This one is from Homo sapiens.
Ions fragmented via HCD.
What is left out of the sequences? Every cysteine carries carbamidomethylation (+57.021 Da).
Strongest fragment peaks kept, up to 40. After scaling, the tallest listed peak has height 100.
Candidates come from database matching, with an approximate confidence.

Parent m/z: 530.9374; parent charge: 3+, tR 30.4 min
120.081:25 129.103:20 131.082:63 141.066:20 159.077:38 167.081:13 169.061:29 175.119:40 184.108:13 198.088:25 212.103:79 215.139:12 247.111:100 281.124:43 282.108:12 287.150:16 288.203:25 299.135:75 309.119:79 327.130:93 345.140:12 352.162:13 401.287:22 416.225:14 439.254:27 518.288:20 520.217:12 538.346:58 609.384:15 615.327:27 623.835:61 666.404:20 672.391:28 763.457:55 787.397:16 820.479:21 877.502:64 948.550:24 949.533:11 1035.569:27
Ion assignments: 159.077 (a2), 169.061 (b2-H2O), 175.119 (y1), 184.108 (PN-CO internal), 212.103 (PN internal), 281.124 (PNS-H2O internal), 288.203 (y2), 299.135 (PNS internal), 327.130 (b4-H2O), 345.140 (b4), 401.287 (y3), 439.254 (y9(2+)), 518.288 (y11(2+)), 538.346 (y4), 609.384 (y5), 615.327 (y13-NH3(2+)), 623.835 (y13(2+)), 666.404 (y6), 763.457 (y7), 820.479 (y8), 877.502 (y9), 1035.569 (y11)
Best hit: EGGTPNSAGGPGAHILR [0.99]
Modified residues: none
Formula: C66H107N23O23
Theoretical neutral mass: 1589.7910 Da
Share of listed intensity explained: 63%
From protein: A disintegrin and metalloproteinase with thrombospondin motifs 4 (ADAMTS4, O75173)
Position in protein: 166-182
Observed mass: 1589.790 Da